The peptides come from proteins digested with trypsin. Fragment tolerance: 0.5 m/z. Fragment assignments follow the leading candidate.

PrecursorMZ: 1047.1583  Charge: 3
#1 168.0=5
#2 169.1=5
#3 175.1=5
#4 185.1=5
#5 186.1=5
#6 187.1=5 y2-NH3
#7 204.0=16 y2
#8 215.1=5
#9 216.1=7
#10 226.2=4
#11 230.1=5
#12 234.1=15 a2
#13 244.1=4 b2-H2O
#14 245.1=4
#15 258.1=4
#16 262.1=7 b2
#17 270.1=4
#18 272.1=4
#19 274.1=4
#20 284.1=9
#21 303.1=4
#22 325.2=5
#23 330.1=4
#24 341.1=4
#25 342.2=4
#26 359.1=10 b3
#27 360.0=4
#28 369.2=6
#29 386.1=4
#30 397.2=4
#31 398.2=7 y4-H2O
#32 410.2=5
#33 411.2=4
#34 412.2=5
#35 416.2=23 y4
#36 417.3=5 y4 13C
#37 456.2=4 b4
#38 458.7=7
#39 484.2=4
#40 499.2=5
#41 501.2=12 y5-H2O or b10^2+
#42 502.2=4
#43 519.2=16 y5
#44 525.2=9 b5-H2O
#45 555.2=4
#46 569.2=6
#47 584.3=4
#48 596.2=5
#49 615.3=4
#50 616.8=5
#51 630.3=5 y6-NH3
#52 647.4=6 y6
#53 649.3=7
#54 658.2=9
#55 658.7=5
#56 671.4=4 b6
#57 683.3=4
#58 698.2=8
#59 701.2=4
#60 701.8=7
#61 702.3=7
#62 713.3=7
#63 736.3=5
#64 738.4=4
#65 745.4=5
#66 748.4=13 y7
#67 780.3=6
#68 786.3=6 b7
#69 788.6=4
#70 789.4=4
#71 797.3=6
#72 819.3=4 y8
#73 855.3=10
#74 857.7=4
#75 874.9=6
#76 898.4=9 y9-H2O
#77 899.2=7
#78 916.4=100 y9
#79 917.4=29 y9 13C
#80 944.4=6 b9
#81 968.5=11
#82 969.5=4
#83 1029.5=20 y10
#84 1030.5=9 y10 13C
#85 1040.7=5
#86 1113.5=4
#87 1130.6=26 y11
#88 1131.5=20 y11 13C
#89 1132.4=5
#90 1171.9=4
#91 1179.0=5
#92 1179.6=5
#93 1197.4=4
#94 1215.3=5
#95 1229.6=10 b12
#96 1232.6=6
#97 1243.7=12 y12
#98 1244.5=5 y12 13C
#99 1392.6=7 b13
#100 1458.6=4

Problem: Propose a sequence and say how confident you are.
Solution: {"NFPPSQDASGDLYTTSSQLTLPATQCPDGK": "near certain, 99%"}

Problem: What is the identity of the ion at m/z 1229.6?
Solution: m/z 1229.6: b12, the first 12 residues (NFPPSQDASGDL), charge 1+.

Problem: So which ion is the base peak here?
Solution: Identity of m/z 916.4: y9 - the last 9 residues (PATQCPDGK), charge 1+.

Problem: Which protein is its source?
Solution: Immunoglobulin alpha-2 heavy chain (P0DOX2), residues 167 to 196 (other genes whose proteins hold it: 1).